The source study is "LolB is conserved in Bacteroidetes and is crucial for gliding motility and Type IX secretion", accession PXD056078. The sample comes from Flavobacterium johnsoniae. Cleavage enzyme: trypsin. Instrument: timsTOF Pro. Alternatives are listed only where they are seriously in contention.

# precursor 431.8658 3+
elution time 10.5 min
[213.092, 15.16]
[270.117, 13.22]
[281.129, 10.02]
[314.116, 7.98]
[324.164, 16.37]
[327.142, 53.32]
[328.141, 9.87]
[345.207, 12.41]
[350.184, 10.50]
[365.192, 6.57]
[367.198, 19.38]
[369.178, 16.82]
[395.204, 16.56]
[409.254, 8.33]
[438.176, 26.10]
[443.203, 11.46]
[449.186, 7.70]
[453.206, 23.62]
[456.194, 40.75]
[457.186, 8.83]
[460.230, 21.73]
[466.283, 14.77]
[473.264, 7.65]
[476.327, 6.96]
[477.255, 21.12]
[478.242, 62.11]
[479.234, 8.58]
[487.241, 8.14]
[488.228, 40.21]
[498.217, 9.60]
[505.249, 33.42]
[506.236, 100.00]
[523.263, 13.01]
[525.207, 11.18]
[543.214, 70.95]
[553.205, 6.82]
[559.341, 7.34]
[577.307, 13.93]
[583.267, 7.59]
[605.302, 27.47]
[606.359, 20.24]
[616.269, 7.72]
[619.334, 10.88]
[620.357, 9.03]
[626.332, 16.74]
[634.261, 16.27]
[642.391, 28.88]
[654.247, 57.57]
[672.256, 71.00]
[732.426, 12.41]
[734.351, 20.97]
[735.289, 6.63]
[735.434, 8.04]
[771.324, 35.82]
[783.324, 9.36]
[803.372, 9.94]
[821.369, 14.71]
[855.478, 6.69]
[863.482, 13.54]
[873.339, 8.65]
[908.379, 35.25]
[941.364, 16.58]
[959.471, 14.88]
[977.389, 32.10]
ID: QGISHVESEGGGH
How sure: 0.99
Alternatives: -
PTMs: none
Formula: C52H80N18O21
Calculated monoisotopic mass: 1292.5745 Da
Mass error: +0.8 ppm
Intensity explained: 54%
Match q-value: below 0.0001
Protein match: MFS transporter, FHS family, L-fucose permease (SAMN05444388_10234, A0A1M6XT79)
Order taken from the database: G2-I3, S8-E9, G11-H13
Marked peaks:
270.12  y3+
327.14  y4+
543.21  y6+
672.26  y7+
771.32  y8+
908.38  y9+
498.22  y10++
583.27  y12++
523.26  b5+
438.18  y5-H2O+
525.21  y6-H2O+
654.25  y7-H2O+
977.39  y10-H2O+
369.18  b4-NH3+
505.25  b5-H2O+
506.24  b5-NH3+
605.30  b6-NH3+
734.35  b7-NH3+
821.37  b8-NH3+
324.16  int. SHV
395.20  int. GISH
453.21  int. SHVE